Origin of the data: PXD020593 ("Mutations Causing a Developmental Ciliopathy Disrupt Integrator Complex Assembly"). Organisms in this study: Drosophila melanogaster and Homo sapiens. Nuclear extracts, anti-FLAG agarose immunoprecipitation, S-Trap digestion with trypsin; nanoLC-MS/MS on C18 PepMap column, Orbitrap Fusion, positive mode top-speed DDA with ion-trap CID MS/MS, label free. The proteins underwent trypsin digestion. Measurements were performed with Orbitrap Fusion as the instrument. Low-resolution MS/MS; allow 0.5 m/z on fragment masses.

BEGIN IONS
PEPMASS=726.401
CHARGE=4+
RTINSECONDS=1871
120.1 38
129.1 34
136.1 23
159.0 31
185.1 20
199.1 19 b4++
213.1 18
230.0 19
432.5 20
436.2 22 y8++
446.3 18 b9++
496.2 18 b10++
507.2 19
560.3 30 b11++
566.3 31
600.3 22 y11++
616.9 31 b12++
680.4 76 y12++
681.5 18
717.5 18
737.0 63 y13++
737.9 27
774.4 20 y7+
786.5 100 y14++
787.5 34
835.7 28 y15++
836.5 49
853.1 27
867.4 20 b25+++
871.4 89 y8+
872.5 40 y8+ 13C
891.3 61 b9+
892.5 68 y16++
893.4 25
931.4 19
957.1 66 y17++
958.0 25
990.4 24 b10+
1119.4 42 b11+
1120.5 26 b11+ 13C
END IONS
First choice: GLLLHGDNAVELVVLC[Carbamidomethyl]AEKPTSGLLQR - probable
Elemental formula: C127H216N36O39S
Theoretical neutral mass: 2901.5746 Da
Share of listed intensity explained: 64%
Cleavages seen: 12 of 26
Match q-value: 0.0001
From protein: Zinc-finger protein at 72D, isoform B (Zn72D, Q86BI3)
Protein positions: 590-616
Species: Drosophila melanogaster